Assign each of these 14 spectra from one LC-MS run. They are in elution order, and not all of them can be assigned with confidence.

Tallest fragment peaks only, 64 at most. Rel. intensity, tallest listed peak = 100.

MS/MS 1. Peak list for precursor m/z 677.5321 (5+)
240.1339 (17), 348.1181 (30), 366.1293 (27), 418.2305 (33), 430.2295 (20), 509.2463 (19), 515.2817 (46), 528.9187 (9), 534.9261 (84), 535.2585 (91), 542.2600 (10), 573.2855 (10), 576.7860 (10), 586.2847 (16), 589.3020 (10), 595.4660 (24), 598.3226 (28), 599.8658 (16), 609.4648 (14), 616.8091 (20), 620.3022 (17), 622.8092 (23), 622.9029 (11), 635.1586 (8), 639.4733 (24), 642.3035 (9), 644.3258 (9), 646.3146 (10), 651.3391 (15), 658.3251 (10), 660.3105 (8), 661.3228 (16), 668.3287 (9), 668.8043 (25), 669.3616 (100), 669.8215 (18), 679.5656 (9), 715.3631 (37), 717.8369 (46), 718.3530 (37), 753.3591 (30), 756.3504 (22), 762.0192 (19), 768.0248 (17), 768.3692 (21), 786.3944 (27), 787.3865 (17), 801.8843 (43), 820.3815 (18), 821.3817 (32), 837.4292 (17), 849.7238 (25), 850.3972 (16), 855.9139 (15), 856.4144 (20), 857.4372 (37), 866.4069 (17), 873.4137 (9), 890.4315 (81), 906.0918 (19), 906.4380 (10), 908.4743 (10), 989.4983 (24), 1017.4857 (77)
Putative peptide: KTEAPAAPAAQETK[Carbamidomethyl]SDGAPASDSKPGSSEAAPSSK - less likely, 30%
Observed mass: 3382.624 Da
Matched peaks: APA internal = 240.1339, y4 = 418.2305, b4 = 430.2295, y11 2+ = 509.2463, y17 3+ = 534.9261, y17 3+ M+1 = 535.2585, y12 2+ = 573.2855, PASDSK internal = 586.2847, b6 = 598.3226, y13 2+ = 616.8091, b7-H2O = 651.3391, b7 = 669.3616, y15 2+ = 717.8369, y16 2+ = 753.3591, y17 2+ = 801.8843, y26 3+ = 849.7238, b17 2+ = 855.9139, b17 2+ M+1 = 856.4144, y27 3+ = 873.4137, b10 = 908.4743, y11 = 1017.4857

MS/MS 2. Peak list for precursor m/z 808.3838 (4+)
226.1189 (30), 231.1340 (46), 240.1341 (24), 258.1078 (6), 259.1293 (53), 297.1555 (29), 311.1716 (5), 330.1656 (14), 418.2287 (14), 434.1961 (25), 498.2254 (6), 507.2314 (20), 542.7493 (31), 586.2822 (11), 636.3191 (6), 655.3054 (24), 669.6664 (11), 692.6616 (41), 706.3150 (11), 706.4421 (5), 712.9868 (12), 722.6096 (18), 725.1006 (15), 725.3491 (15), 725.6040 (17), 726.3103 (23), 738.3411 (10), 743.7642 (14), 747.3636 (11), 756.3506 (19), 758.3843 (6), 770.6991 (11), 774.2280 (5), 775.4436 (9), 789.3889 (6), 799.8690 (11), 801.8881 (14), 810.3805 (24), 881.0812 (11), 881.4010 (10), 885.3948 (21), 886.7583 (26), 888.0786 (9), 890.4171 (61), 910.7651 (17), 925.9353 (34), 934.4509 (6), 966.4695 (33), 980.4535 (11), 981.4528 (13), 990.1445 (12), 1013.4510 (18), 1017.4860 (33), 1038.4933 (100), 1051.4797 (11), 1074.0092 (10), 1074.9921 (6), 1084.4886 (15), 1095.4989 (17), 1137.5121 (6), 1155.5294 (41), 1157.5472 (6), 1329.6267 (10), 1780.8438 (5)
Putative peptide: no reliable match
Observed mass: 3229.506 Da

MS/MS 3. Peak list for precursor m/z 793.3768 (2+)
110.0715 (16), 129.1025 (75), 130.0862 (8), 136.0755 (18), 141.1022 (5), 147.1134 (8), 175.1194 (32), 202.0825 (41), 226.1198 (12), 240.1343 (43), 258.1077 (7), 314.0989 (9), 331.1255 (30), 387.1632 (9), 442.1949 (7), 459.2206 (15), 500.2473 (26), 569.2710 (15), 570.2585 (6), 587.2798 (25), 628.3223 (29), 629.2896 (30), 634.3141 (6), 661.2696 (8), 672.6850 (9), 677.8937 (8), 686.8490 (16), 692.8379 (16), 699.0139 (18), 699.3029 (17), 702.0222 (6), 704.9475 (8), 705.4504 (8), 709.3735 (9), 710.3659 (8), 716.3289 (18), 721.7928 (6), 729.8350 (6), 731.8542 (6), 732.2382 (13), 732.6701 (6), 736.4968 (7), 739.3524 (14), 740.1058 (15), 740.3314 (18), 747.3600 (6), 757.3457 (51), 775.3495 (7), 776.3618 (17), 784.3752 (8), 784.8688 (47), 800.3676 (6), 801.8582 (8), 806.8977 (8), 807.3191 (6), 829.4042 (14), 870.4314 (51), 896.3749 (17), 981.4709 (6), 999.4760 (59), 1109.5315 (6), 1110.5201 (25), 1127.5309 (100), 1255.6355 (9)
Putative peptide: SNEKQELQELN[Ammonia-loss]DR - more likely than not, 70%
Observed mass: 1584.739 Da
Matched peaks: y1 = 175.1194, b2 = 202.0825, QE internal = 258.1077, b3-NH3 = 314.0989, b3 = 331.1255, y3 = 387.1632, b4-NH3 = 442.1949, b4 = 459.2206, y4 = 500.2473, b5-H2O = 569.2710, b5-NH3 = 570.2585, b5 = 587.2798, y10 2+ = 628.3223, y5 = 629.2896, y11 2+ = 692.8379, b6 = 716.3289, y6 = 757.3457, precursor-H2O 2+ = 784.3752, precursor-NH3 2+ = 784.8688, b7 = 829.4042, y7 = 870.4314, y8-H2O = 981.4709, y8 = 999.4760, y9-H2O = 1109.5315, y9 = 1127.5309, y10 = 1255.6355

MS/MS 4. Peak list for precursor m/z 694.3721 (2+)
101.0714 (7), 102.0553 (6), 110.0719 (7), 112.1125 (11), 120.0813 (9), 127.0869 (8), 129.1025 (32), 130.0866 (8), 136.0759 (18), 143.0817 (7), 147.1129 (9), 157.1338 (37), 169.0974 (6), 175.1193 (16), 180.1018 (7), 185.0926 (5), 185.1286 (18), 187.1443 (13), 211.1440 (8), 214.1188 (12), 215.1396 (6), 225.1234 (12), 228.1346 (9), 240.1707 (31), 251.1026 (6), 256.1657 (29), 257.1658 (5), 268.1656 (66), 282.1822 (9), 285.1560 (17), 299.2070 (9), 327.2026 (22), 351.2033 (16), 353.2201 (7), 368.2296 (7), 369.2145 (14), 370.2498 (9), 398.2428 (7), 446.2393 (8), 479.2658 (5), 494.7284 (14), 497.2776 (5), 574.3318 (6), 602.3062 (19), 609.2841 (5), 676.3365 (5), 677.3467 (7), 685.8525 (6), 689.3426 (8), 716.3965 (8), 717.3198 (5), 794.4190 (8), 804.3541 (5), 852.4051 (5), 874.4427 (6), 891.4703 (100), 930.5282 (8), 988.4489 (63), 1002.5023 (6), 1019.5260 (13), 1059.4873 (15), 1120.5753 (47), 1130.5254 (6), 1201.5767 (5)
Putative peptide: [Delta:H(2)C(2)]-IQTQPGYANTLR - highly likely, 85%
Mods: an acetaldehyde adduct on the N-terminus
Observed mass: 1386.730 Da
Matched peaks: Q immonium = 101.0714, a1 = 112.1125, Y immonium = 136.0759, y1 = 175.1193, TL-CO internal = 187.1443, TL internal = 215.1396, a2 = 240.1707, b2 = 268.1656, b3-H2O = 351.2033, b3 = 369.2145, y8 2+ = 446.2393, b4-H2O = 479.2658, b4 = 497.2776, y5 = 574.3318, precursor-NH3 2+ = 685.8525, y7 = 794.4190, y8-NH3 = 874.4427, y8 = 891.4703, y9-NH3 = 1002.5023, y9 = 1019.5260, y10 = 1120.5753

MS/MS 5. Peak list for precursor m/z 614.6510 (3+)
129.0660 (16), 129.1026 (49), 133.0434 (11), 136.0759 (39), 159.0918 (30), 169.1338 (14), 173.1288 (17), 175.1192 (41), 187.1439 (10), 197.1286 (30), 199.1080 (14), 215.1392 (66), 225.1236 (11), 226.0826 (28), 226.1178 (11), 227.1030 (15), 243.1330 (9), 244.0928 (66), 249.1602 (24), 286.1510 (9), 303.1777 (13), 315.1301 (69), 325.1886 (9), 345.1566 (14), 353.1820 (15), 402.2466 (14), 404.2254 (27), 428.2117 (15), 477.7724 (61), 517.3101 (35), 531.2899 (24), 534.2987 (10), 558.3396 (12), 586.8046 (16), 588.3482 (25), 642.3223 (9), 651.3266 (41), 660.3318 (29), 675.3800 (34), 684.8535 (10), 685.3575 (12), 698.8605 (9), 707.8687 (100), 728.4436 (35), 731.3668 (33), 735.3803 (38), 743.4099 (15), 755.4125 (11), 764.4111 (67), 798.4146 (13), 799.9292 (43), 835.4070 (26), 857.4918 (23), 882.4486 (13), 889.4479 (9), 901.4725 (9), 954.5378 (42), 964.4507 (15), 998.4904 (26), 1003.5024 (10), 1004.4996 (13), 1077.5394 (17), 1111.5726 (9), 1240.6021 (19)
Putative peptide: [Formyl]-SQALLERDGLAEEVQR - more likely than not, 80%; else S[Formyl]QALLERDGLAEEVQR - less likely, 10%
These differ only in where the modification sits.
Taxon: Homo sapiens
Observed mass: 1840.931 Da
Matched peaks under the best match: y1 = 175.1192, LE-CO internal = 215.1392, LE-H2O internal = 225.1236, b2-H2O = 226.0826, LE internal = 243.1330, b2 = 244.0928, y2-NH3 = 286.1510, y2 = 303.1777, b3 = 315.1301, y3 = 402.2466, b4 = 428.2117, y4 = 531.2899, y10 2+ = 586.8046, y5-H2O = 642.3223, y11 2+ = 651.3266, y5 = 660.3318, y12-H2O 2+ = 698.8605, y12 2+ = 707.8687, y6 = 731.3668, y13-H2O 2+ = 755.4125, y13 2+ = 764.4111, y14 2+ = 799.9292, y8 = 901.4725, b9 = 998.4904, b10 = 1111.5726

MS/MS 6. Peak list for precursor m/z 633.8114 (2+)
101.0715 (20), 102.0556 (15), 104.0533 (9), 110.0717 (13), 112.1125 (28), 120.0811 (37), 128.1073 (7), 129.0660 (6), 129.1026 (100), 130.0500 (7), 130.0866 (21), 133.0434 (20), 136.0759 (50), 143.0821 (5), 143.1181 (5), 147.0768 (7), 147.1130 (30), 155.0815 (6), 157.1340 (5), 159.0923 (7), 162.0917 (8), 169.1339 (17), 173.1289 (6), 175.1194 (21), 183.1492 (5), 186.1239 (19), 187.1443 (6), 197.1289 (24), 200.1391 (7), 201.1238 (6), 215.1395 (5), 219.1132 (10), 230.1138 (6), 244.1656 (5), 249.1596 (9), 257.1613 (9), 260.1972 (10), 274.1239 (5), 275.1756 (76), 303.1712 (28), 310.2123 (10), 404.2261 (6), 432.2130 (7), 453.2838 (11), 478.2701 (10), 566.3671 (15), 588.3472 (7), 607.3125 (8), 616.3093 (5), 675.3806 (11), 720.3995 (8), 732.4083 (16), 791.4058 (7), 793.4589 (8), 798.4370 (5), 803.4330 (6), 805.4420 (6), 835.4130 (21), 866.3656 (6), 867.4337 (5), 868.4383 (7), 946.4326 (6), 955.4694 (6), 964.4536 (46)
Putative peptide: [Delta:H(2)C(2)]-YLEC[Carbamidomethyl]SALTQR - more likely than not, 75%
Observed mass: 1265.608 Da
Matched peaks: Q immonium = 101.0715, E immonium = 102.0556, C(cam) immonium = 133.0434, Y immonium = 136.0759, a1 = 162.0917, y1 = 175.1194, a2 = 275.1756, b2 = 303.1712, y3 = 404.2261, b3 = 432.2130, y5 = 588.3472, y6 = 675.3806, y7 = 835.4130, b8-H2O = 946.4326, b8 = 964.4536

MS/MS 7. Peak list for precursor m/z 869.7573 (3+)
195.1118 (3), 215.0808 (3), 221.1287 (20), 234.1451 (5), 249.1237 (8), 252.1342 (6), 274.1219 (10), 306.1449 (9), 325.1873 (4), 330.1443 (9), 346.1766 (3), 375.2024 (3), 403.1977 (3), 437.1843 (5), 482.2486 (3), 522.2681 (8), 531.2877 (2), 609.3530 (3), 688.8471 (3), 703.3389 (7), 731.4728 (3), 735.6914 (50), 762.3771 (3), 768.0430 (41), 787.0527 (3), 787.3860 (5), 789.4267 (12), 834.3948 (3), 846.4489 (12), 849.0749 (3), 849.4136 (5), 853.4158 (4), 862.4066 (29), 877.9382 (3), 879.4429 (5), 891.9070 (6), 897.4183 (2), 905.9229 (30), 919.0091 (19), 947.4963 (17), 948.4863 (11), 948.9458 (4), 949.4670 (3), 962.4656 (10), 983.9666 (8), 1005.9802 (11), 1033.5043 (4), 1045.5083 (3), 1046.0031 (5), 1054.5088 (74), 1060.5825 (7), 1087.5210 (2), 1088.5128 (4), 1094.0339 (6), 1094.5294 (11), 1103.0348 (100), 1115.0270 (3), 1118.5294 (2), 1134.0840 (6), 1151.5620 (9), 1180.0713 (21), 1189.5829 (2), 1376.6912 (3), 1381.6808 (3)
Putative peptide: unknown
Observed mass: 2606.250 Da

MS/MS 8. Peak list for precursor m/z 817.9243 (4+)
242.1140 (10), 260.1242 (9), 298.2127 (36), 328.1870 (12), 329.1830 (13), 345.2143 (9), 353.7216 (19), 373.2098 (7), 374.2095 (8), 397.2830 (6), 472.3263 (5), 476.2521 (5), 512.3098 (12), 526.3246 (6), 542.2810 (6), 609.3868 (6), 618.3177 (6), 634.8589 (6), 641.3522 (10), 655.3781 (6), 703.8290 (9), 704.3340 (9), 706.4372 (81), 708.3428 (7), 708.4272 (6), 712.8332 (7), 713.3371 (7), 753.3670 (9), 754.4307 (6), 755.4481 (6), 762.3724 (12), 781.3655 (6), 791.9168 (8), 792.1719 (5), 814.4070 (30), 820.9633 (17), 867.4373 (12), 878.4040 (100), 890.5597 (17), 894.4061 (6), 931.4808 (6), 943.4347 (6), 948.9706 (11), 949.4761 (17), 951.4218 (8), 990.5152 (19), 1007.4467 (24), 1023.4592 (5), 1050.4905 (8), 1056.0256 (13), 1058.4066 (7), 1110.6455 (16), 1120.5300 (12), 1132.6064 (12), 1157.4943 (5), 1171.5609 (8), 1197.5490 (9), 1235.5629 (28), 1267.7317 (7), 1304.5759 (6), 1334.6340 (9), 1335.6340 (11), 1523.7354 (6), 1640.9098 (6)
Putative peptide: TTGIVM[Oxidation]DSGDGVTH[Carbamidomethyl]IVPIYEGYALPHAILR - less likely, 30%
Observed mass: 3267.668 Da
Matched peaks: b3-H2O = 242.1140, b3 = 260.1242, AIL internal = 298.2127, a4 = 345.2143, y6 2+ = 353.7216, b4 = 373.2098, PIY internal = 374.2095, y4 = 472.3263, y5 = 609.3868, y6 = 706.4372, b9 = 878.4040, y8 = 890.5597, y10 = 1110.6455

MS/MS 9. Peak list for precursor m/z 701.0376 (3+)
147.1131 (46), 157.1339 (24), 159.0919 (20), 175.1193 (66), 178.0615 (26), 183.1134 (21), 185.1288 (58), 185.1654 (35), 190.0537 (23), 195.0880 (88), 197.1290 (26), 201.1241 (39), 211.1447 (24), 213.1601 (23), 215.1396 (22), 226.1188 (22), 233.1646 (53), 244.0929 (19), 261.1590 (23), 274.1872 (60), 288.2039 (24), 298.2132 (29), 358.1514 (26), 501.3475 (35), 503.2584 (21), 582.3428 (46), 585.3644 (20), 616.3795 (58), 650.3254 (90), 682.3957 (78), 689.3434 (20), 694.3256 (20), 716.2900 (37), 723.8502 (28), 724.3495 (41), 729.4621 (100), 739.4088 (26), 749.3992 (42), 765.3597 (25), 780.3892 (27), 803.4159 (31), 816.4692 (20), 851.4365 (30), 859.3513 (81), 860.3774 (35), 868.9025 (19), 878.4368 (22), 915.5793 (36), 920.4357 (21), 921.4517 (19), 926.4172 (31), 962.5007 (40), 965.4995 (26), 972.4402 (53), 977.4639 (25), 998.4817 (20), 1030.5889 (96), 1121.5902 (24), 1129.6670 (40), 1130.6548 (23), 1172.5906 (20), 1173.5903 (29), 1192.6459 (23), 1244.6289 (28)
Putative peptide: GHYTEGAE[Methyl]LVDSVLDVVRK - more likely than not, 65%; else GHYTE[Methyl]GAELVDSVLDVVRK - less likely, 25%
These differ only in where the modification sits.
Observed mass: 2100.091 Da
Matched peaks under the best match: y1 = 147.1131, b2 = 195.0880, b3 = 358.1514, y4 = 501.3475, y5 = 616.3795, b7 = 716.2900, y6 = 729.4621, b8 = 859.3513, b9 = 972.4402, y9 = 1030.5889, y10 = 1129.6670

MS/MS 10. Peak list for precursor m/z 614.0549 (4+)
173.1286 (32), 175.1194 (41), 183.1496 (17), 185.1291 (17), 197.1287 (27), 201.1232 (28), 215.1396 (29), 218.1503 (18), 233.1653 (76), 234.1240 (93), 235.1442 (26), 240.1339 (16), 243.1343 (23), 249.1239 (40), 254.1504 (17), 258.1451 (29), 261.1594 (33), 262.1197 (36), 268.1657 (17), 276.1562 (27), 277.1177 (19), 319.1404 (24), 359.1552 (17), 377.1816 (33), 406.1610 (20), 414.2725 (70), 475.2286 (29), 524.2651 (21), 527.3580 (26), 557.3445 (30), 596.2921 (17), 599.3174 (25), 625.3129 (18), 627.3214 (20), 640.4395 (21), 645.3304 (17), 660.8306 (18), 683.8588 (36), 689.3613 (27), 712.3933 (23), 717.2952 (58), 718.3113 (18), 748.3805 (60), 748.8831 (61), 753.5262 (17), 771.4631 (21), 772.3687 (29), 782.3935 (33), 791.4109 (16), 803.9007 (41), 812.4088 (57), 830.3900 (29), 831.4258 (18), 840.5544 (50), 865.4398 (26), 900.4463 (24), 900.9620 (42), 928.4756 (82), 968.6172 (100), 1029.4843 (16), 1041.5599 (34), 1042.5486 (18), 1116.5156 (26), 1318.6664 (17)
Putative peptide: SN[Deamidated]EKQELQELNDRFANFIEK - more likely than not, 75%; else SNEKQ[Deamidated]ELQELNDRFANFIEK - less likely, 10%
These differ only in where the modification sits.
Observed mass: 2452.190 Da
Matched peaks under the best match: y2-H2O = 258.1451, y2 = 276.1562, b6 2+ = 359.1552, y10 2+ = 627.3214, y11 2+ = 683.8588, y12 2+ = 748.3805, y12 2+ M+1 = 748.8831, y13-NH3 2+ = 803.9007, y13 2+ = 812.4088, b7 = 830.3900

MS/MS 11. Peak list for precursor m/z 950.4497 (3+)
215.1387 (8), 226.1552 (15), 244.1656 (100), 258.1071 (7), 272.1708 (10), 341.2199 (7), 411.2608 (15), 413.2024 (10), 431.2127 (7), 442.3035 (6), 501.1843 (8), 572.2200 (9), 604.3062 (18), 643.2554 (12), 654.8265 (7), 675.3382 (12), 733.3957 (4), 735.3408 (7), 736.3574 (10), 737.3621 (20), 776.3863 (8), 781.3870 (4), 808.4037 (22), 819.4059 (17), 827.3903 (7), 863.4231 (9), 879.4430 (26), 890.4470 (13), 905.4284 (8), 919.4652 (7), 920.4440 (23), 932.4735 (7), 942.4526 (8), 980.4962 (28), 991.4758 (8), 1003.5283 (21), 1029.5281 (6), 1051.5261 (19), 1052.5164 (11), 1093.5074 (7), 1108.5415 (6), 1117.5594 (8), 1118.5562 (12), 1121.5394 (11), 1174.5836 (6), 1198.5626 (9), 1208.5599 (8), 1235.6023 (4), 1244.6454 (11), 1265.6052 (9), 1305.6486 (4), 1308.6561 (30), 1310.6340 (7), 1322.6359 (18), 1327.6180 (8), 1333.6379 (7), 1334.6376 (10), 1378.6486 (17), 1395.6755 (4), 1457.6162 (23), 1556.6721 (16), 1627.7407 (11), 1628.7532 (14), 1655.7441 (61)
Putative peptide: [Delta:H(2)C(2)]-EKLC[Carbamidomethyl]YVALDFEQEM[Oxidation]ATAASSSSLEK - more likely than not, 70%
Observed mass: 2848.327 Da
Matched peaks: y7 = 737.3621, y8 = 808.4037, b6 = 819.4059, y9 = 879.4430, b7 = 890.4470, y10 = 980.4962, b8 = 1003.5283, y11 = 1051.5261, b9 = 1118.5562, y12 = 1198.5626, y13 = 1327.6180

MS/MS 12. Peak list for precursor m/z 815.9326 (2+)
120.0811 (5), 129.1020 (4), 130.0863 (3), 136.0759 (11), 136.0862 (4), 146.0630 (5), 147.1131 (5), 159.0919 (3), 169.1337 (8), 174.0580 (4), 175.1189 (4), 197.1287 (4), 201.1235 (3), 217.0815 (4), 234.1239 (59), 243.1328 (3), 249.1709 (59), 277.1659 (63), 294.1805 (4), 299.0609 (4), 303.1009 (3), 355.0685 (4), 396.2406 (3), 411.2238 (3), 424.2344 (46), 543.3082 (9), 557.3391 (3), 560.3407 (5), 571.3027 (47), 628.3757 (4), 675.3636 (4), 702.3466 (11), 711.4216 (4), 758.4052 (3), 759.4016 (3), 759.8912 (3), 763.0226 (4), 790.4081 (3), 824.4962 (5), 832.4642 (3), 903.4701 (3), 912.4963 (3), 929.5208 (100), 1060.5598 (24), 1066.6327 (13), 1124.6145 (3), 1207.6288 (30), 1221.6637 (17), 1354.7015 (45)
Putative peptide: [Delta:H(2)C(2)]-LHFFMPGFAPLTAR - highly likely, 85%
Mods: an acetaldehyde adduct on the N-terminus
Observed mass: 1629.851 Da
Matched peaks: F immonium = 120.0811, y1 = 175.1189, a2 = 249.1709, b2 = 277.1659, a3 = 396.2406, b3 = 424.2344, a4 = 543.3082, y5 = 557.3391, b4 = 571.3027, y6 = 628.3757, b5 = 702.3466, y8 = 832.4642, y9-NH3 = 912.4963, y9 = 929.5208, y10 = 1060.5598, y11 = 1207.6288, y12 = 1354.7015

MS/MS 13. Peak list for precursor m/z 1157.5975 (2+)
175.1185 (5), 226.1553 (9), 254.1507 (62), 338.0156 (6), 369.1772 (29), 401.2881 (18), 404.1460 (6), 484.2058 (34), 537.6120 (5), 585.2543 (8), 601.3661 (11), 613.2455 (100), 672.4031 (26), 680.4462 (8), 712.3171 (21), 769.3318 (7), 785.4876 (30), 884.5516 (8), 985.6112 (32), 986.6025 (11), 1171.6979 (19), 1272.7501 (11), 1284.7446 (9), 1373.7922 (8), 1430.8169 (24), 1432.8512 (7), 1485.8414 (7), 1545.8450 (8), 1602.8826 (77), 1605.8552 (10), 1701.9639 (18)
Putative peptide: [Delta:H(2)C(2)]-VQDDEVGDGTTSVTVLAAELLR - highly likely, 90%
Mods: an acetaldehyde adduct on the N-terminus
Observed mass: 2313.180 Da
Matched peaks: y1 = 175.1185, a2 = 226.1553, b2 = 254.1507, b3 = 369.1772, y3 = 401.2881, b4 = 484.2058, a5 = 585.2543, y5 = 601.3661, b5 = 613.2455, y6 = 672.4031, b6 = 712.3171, b7 = 769.3318, y7 = 785.4876, y8 = 884.5516, y9 = 985.6112, y11 = 1171.6979, y12 = 1272.7501, y13 = 1373.7922, y14 = 1430.8169, y15 = 1545.8450, y16 = 1602.8826, y17 = 1701.9639

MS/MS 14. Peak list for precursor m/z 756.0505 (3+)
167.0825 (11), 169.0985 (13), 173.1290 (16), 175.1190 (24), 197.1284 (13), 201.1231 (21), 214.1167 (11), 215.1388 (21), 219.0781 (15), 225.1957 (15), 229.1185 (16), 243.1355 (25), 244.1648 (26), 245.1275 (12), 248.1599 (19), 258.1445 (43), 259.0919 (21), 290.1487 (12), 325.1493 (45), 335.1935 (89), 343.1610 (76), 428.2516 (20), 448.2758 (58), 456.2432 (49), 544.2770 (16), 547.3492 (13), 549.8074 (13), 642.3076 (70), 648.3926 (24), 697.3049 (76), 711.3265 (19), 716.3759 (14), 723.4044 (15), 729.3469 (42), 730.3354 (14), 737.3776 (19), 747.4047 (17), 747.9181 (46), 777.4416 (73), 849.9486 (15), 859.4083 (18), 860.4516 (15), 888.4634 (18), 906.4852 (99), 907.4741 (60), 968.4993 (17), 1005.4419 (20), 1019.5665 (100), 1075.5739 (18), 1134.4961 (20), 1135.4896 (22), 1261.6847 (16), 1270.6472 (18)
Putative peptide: [Delta:H(2)C(2)]-TSQIGESFEEILEETVISTK - highly likely, 90%
Mods: an acetaldehyde adduct on the N-terminus
Taxon: Homo sapiens
Observed mass: 2265.130 Da
Matched peaks: TV-CO internal = 173.1290, TV internal = 201.1231, EI-CO internal = 215.1388, EI internal = 243.1355, y2 = 248.1599, EE internal = 259.0919, b3-H2O = 325.1493, y3 = 335.1935, b3 = 343.1610, a4 = 428.2516, y4 = 448.2758, b4 = 456.2432, y5 = 547.3492, b6 = 642.3076, y6 = 648.3926, b7-H2O = 711.3265, b7 = 729.3469, y7 = 777.4416, y8-H2O = 888.4634, y8 = 906.4852, b9 = 1005.4419, y9 = 1019.5665, b10 = 1134.4961, b10 M+1 = 1135.4896, y11 = 1261.6847

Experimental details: Species listed for the study: Homo sapiens and Mus musculus. Conditions of this sample: strain: hiPSC-derived induced neurons; material: induced neurons; time: 3 weeks; extract: postsynaptic density fraction. The digest was prepared with trypsin. Fragmentation was carried out by HCD, with Q Exactive as the instrument.